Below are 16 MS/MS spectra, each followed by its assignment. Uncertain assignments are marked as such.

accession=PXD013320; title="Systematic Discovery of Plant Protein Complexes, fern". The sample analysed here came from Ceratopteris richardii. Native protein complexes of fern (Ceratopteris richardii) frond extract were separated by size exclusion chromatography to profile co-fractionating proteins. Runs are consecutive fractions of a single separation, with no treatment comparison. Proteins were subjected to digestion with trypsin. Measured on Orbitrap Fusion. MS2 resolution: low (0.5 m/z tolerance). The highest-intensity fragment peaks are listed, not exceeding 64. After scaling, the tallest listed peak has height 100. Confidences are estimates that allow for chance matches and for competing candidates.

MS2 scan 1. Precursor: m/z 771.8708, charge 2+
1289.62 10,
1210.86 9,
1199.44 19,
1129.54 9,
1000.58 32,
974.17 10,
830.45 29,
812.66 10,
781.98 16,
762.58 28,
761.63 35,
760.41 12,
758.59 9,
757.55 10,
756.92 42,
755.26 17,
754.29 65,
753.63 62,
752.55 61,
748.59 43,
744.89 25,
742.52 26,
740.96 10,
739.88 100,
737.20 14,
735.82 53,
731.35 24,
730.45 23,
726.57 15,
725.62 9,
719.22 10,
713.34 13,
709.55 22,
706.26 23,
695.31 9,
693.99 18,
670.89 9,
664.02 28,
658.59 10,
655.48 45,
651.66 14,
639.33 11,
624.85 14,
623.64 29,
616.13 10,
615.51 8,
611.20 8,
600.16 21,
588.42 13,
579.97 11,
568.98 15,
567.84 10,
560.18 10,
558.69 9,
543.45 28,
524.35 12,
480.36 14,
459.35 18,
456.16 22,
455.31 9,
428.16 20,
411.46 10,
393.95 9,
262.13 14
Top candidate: TDQPTGLVNHM(ox)ASR
P(correct): 0.99
Mass error: +0.9 ppm
Neutral mass: 1541.727 Da
Labelled peaks:
262.13 → y2
480.36 → y4
731.35 → y6
830.45 → y7
1000.58 → y9
664.02 → y12++
695.31 → b7-H2O
713.34 → b7 or y6-H2O

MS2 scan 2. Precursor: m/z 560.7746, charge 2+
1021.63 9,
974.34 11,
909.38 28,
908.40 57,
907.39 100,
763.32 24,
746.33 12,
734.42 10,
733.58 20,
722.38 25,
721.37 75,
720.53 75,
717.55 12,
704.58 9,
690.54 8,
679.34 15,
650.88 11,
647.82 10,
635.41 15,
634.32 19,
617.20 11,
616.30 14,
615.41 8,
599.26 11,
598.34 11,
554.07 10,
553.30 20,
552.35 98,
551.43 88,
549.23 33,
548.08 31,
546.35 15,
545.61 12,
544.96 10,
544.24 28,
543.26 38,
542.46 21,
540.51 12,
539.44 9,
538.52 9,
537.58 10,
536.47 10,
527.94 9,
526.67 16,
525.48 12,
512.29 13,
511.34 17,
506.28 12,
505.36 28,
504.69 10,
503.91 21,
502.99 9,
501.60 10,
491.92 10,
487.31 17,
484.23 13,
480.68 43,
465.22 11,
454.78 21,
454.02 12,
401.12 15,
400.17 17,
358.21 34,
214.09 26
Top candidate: VNWSEFPNK
P(correct): 0.99
Mass error: -0.2 ppm
Species: Ceratopteris richardii
Neutral mass: 1119.535 Da
Labelled peaks:
358.21 → y3
505.36 → y4
634.32 → y5
721.37 → y6
907.39 → y7
511.34 → y8++
214.09 → b2
400.17 → b3
487.31 → b4
616.30 → b5
763.32 → b6
974.34 → b8
598.34 → b5-H2O
599.26 → b5-NH3
746.33 → b6-NH3
551.43 → parent-H2O++
506.28 → y4 iso1
722.38 → y6 iso1
908.40 → y7 iso1

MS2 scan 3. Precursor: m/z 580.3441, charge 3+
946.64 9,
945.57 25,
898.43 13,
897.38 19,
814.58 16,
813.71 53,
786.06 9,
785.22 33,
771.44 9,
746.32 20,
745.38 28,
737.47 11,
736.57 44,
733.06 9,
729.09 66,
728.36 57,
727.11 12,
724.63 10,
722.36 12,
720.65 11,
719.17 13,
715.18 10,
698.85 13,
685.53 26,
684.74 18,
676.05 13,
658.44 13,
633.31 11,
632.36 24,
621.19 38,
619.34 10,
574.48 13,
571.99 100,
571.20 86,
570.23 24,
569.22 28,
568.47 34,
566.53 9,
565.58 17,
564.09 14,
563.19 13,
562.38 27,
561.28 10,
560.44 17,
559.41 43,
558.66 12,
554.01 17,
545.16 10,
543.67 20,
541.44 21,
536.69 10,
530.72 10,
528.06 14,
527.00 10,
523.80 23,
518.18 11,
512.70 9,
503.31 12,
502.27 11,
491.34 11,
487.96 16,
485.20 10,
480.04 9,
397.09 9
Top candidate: LGLSQTDRPLVGIITR
P(correct): 0.99
Mass error: +0.2 ppm
Species: Ceratopteris richardii
Neutral mass: 1738.010 Da
Labelled peaks:
502.27 → y4
559.41 → y5
658.44 → y6
771.44 → y7
621.19 → y11++
728.36 → y13++
785.22 → y14++
813.71 → y15++
619.34 → b12++
541.44 → b10++ or y5-H2O
676.05 → b13++ or y12-H2O++
560.44 → y5 iso1

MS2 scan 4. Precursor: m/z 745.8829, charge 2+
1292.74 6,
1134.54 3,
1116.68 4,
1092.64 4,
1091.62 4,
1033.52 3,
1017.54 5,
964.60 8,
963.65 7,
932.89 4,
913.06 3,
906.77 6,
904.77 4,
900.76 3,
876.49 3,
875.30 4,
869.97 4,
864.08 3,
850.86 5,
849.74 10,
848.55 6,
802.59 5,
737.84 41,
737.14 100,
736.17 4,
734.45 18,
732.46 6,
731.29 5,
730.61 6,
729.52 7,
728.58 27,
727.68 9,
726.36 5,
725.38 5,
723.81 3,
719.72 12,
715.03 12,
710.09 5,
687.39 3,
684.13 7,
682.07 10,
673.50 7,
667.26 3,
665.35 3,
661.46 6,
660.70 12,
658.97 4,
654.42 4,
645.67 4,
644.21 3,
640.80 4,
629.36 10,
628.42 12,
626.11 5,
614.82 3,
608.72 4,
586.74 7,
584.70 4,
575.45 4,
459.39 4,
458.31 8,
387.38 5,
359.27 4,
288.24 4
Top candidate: QAAEQDGYGLAVLR
P(correct): 0.99
Mass error: -0.8 ppm
Species: Ceratopteris richardii
Neutral mass: 1489.751 Da
Labelled peaks:
288.24 → y2
387.38 → y3
458.31 → y4
628.42 → y6
848.55 → y8
963.65 → y9
1091.62 → y10
682.07 → y13++
1033.52 → b10
737.14 → parent-H2O++
737.84 → parent-NH3++

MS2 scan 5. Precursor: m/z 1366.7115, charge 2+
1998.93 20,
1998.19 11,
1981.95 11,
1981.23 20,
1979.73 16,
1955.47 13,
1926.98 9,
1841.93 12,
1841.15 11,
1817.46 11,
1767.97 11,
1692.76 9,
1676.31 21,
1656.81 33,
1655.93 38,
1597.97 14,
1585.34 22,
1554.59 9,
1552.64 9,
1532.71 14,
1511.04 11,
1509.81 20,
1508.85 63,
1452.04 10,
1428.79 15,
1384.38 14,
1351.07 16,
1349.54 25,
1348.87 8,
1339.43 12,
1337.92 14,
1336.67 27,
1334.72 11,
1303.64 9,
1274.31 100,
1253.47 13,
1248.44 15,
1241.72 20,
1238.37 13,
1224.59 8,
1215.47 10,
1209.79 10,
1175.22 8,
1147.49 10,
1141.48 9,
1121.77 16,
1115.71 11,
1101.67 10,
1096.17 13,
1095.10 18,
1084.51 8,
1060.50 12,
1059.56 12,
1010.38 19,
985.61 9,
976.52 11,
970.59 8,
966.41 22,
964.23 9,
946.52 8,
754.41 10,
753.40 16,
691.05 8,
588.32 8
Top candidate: FPYDLVGTALFGDGASGVIVGAQPQPR
P(correct): 0.90
Mass error: +4.2 ppm
Species: Ceratopteris richardii
Neutral mass: 2731.408 Da
Labelled peaks:
753.40 → y7
1121.77 → y11
1336.67 → y14
1508.85 → y16
1655.93 → y17
1998.19 → y21
1224.59 → b11
1767.97 → b18
946.52 → b9-H2O
1059.56 → b10-H2O
754.41 → y7 iso1
1509.81 → y16 iso1
1656.81 → y17 iso1

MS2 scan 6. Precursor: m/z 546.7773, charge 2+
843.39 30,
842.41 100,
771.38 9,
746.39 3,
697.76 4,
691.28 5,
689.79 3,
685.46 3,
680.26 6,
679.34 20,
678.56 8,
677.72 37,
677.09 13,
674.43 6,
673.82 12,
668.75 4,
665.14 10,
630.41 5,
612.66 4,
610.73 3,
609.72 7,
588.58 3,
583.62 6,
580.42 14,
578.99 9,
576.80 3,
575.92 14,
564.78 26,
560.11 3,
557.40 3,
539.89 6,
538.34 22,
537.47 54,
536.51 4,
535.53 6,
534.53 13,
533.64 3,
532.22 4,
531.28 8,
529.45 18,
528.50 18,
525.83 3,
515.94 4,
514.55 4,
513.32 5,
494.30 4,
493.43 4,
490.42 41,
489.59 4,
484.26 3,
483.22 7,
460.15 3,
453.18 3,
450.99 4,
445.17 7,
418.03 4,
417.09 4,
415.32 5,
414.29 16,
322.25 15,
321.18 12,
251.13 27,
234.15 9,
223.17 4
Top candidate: IHYVEEFR
P(correct): 0.99
Mass error: +0.0 ppm
Species: Ceratopteris richardii
Neutral mass: 1091.540 Da
Labelled peaks:
322.25 → y2
580.42 → y4
679.34 → y5
842.41 → y6
490.42 → y7++
251.13 → b2
414.29 → b3
513.32 → b4
771.38 → b6
234.15 → b2-NH3
223.17 → a2
537.47 → parent-H2O++
415.32 → b3 iso1
680.26 → y5 iso1
843.39 → y6 iso1

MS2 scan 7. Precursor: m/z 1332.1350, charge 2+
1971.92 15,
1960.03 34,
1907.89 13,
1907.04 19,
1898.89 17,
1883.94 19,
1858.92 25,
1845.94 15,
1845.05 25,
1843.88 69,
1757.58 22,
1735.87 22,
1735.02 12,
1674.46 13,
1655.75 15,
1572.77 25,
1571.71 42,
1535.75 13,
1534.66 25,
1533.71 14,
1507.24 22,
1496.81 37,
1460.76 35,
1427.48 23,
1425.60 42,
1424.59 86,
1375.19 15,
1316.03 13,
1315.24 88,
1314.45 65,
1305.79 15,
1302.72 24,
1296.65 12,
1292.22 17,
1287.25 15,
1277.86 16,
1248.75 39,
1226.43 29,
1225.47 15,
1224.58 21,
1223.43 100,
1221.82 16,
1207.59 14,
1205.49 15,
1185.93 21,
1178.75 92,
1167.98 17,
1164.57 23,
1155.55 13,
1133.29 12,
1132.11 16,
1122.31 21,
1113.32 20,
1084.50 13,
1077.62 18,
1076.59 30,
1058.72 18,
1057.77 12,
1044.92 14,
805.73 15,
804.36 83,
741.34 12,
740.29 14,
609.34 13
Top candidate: VNASYGLDPNVANAIM(ox)EAAQEVADGK
P(correct): 0.60
Neutral mass: 2662.255 Da
Labelled peaks:
1164.57 → y11
1533.71 → y15
1843.88 → y18
1113.32 → b11-NH3
1845.05 → y18 iso1

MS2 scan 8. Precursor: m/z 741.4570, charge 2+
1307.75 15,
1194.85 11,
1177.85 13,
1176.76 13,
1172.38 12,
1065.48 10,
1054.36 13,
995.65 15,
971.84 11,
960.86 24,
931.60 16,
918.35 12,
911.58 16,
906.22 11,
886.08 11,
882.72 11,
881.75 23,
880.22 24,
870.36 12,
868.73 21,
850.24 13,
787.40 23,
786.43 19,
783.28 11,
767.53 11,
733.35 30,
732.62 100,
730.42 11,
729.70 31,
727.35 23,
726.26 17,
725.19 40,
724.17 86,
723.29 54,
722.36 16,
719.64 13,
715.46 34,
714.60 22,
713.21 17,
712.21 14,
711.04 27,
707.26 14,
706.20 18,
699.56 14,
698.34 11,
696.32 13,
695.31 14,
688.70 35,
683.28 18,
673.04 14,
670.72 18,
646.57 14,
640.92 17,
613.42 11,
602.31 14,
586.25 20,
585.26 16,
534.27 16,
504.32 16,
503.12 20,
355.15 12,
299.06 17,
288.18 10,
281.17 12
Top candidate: GIVLEALALNSLIR
P(correct): 0.90
Mass error: +1.2 ppm
Species: Ceratopteris richardii
Neutral mass: 1480.899 Da
Labelled peaks:
288.18 → y2
602.31 → y5
715.46 → y6
786.43 → y7
713.21 → y13++
767.53 → b8
1307.75 → b13
585.26 → y5-NH3
698.34 → y6-NH3
1176.76 → b12-H2O
355.15 → a4
732.62 → parent-H2O++
733.35 → parent-NH3++

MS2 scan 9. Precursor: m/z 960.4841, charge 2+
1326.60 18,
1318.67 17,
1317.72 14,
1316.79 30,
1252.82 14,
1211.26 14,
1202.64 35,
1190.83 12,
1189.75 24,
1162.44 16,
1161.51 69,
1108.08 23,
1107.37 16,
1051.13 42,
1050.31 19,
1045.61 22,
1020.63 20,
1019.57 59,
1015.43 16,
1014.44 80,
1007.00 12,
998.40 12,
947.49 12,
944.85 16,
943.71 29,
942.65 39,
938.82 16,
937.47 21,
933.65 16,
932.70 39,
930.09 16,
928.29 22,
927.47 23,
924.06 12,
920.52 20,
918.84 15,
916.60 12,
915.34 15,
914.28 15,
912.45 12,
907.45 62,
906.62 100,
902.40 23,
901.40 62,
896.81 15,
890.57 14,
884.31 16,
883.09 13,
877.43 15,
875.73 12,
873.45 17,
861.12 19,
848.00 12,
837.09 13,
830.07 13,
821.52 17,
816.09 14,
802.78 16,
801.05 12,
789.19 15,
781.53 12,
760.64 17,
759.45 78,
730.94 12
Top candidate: DEEVEEGIIFPSISSIR
P(correct): 0.90
Mass error: +0.7 ppm
Species: Ceratopteris richardii
Neutral mass: 1918.954 Da
Labelled peaks:
759.45 → y7
906.62 → y8
1019.57 → y9
1189.75 → y11
1318.67 → y12
901.40 → b8
1014.44 → b9
1161.51 → b10
760.64 → y7 iso1
902.40 → b8 iso1
907.45 → y8 iso1
1015.43 → b9 iso1
1020.63 → y9 iso1
1162.44 → b10 iso1
1190.83 → y11 iso1

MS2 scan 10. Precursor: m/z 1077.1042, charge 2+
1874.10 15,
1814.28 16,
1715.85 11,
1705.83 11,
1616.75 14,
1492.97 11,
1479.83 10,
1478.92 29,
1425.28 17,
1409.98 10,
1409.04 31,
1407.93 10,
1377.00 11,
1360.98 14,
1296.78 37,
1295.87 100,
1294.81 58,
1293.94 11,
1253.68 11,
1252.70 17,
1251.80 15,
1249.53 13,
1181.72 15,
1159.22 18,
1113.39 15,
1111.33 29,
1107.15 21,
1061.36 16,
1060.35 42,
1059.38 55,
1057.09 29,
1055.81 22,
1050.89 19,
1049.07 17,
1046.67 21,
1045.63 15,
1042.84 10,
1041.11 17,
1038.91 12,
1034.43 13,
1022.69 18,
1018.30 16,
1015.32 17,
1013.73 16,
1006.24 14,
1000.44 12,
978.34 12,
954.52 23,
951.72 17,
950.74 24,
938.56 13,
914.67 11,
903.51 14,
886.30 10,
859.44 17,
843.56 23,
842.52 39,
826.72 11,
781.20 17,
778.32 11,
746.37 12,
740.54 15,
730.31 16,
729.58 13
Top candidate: NSFVNLALPLFSIAEPVPPK
P(correct): 0.90
Mass error: +0.3 ppm
Species: Ceratopteris richardii
Neutral mass: 2152.194 Da
Labelled peaks:
1294.81 → y12
1407.93 → y13
1478.92 → y14
746.37 → b7
859.44 → b8
1616.75 → b15
842.52 → b8-NH3
938.56 → b9-H2O
843.56 → b8-NH3 iso1
1479.83 → y14 iso1

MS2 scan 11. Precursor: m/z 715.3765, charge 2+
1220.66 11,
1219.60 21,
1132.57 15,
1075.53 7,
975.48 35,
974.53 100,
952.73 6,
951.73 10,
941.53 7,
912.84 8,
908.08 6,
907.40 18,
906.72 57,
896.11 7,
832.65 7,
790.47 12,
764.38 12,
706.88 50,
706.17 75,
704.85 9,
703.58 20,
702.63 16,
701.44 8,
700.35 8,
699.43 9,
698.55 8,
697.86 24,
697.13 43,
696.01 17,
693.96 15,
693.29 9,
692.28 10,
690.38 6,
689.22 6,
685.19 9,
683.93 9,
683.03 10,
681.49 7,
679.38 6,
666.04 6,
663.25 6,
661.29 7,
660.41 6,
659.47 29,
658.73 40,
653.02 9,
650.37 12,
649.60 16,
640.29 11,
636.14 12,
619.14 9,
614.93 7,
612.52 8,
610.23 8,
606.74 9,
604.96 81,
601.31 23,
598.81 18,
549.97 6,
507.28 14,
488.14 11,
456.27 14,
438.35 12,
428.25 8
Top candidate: LPSGTPLQEFGQR
P(correct): 0.99
Mass error: +1.6 ppm
Species: Ceratopteris richardii
Neutral mass: 1428.738 Da
Labelled peaks:
507.28 → y4
764.38 → y6
974.53 → y8
1075.53 → y9
1132.57 → y10
1219.60 → y11
658.73 → y12++
456.27 → b5
428.25 → a5
706.17 → parent-H2O++
975.48 → y8 iso1
1220.66 → y11 iso1

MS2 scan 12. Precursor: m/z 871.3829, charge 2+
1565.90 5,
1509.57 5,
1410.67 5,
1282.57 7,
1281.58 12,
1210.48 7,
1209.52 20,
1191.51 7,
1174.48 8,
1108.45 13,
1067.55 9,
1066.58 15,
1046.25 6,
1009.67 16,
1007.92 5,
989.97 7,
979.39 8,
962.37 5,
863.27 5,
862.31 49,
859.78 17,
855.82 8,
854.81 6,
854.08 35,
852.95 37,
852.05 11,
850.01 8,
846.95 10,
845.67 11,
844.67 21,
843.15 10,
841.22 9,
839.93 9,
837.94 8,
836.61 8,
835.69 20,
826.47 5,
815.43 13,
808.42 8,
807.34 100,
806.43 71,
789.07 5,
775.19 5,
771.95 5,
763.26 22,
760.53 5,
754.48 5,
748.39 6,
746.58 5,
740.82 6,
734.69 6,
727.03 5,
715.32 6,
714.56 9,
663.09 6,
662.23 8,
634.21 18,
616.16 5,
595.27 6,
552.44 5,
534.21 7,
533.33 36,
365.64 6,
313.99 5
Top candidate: EAMESQGFVETPSDSK
P(correct): 0.99
Mass error: +0.0 ppm
Species: Ceratopteris richardii
Neutral mass: 1740.751 Da
Labelled peaks:
533.33 → y5
634.21 → y6
763.26 → y7
1009.67 → y9
1066.58 → y10
1281.58 → y12
1410.67 → y13
807.34 → y15++
979.39 → b9
1108.45 → b10
1209.52 → b11
616.16 → y6-H2O
313.99 → b3-H2O
962.37 → b9-NH3
1191.51 → b11-H2O
534.21 → y5 iso1
1067.55 → y10 iso1
1210.48 → b11 iso1
1282.57 → y12 iso1

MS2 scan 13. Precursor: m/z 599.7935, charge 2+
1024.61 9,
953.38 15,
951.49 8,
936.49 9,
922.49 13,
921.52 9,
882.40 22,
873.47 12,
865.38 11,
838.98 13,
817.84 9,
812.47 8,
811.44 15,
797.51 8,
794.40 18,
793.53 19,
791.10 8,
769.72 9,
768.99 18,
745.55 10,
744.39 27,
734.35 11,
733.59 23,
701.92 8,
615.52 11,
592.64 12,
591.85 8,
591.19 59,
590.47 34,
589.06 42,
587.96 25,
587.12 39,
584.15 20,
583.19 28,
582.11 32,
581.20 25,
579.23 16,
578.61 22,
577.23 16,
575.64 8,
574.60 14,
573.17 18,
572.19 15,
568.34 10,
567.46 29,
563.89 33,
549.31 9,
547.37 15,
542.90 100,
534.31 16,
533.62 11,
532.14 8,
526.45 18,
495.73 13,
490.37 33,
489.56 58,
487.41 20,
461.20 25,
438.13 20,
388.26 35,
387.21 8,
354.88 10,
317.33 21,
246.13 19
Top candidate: GGPNEEQVAAAR
P(correct): 0.99
Mass error: -1.1 ppm
Species: Ceratopteris richardii
Neutral mass: 1197.572 Da
Labelled peaks:
246.13 → y2
317.33 → y3
388.26 → y4
487.41 → y5
744.39 → y7
873.47 → y8
542.90 → y10++
811.44 → b8
882.40 → b9
953.38 → b10
1024.61 → b11
438.13 → b5-NH3
865.38 → b9-NH3
591.19 → parent-H2O++
745.55 → y7 iso1
812.47 → b8 iso1

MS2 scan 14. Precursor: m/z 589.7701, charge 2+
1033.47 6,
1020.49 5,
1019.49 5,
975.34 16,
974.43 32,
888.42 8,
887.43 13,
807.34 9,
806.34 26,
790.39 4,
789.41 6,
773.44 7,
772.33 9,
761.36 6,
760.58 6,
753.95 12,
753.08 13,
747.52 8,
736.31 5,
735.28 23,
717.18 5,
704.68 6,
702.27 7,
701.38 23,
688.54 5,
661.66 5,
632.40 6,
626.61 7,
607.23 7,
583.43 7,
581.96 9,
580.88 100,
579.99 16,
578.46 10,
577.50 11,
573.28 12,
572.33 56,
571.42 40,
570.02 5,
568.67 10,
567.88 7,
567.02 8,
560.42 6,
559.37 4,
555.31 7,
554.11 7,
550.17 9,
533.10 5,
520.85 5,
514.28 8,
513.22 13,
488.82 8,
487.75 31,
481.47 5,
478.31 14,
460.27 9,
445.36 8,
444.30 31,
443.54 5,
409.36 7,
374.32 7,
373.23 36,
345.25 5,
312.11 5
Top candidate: GFSDAEQAPEK
P(correct): 0.99
Mass error: +0.4 ppm
Species: Ceratopteris richardii
Neutral mass: 1177.526 Da
Labelled peaks:
373.23 → y3
444.30 → y4
572.33 → y5
701.38 → y6
772.33 → y7
887.43 → y8
974.43 → y9
487.75 → y9++
478.31 → b5
607.23 → b6
735.28 → b7
806.34 → b8
460.27 → b5-H2O
789.41 → b8-NH3
580.88 → parent-H2O++
374.32 → y3 iso1
445.36 → y4 iso1
573.28 → y5 iso1
702.27 → y6 iso1
736.31 → b7 iso1
807.34 → b8 iso1
888.42 → y8 iso1
975.34 → y9 iso1

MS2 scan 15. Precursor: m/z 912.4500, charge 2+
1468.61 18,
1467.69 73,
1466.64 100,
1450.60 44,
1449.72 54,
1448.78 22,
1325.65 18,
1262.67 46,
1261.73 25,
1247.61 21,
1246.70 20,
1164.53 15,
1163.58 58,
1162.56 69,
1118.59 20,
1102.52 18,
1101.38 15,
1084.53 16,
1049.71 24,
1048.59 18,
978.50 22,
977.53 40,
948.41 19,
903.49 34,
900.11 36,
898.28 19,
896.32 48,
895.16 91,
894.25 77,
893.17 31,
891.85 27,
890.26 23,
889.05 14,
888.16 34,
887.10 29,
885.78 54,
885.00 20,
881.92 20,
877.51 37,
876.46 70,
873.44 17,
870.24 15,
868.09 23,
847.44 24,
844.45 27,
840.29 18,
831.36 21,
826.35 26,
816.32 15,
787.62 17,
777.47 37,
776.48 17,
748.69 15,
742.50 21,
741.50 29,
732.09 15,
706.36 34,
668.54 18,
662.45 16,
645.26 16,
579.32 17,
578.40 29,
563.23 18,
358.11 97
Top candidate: TAENFVNATGLQGYPGGK
P(correct): 0.99
Mass error: +0.3 ppm
Species: Ceratopteris richardii
Neutral mass: 1822.885 Da
Labelled peaks:
358.11 → y4
578.40 → y6
706.36 → y7
876.46 → y9
977.53 → y10
1048.59 → y11
1162.56 → y12
1261.73 → y13
826.35 → y16++
563.23 → b5
662.45 → b6
776.48 → b7
847.44 → b8
948.41 → b9
1118.59 → b11
1246.70 → b12
1466.64 → b14
645.26 → b6-NH3
903.49 → parent-H2O++
877.51 → y9 iso1
978.50 → y10 iso1
1163.58 → y12 iso1
1467.69 → b14 iso1

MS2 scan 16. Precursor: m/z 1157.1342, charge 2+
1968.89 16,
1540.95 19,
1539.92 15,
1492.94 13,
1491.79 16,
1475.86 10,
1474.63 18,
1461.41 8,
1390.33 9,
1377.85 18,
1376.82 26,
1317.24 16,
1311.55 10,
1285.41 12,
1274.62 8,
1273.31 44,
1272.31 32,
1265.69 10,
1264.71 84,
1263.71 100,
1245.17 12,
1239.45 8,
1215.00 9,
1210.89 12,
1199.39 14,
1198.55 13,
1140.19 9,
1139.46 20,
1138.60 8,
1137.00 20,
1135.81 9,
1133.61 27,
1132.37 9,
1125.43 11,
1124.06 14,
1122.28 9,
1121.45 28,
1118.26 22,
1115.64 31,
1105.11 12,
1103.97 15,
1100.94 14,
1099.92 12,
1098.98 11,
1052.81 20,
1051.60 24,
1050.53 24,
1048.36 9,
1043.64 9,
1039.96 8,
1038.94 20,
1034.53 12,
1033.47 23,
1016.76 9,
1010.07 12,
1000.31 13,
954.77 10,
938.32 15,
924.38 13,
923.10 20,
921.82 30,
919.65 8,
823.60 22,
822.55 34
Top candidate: ILFSNQAYLPNETPPALVGLR
P(correct): 0.90
Mass error: +0.4 ppm
Species: Ceratopteris richardii
Neutral mass: 2312.254 Da
Labelled peaks:
822.55 → y8
1263.71 → y12
1376.82 → y13
1539.92 → y14
1050.53 → b9
1491.79 → b13
1033.47 → b9-NH3
1474.63 → b13-NH3
823.60 → y8 iso1
1034.53 → b9-NH3 iso1
1264.71 → y12 iso1
1377.85 → y13 iso1
1492.94 → b13 iso1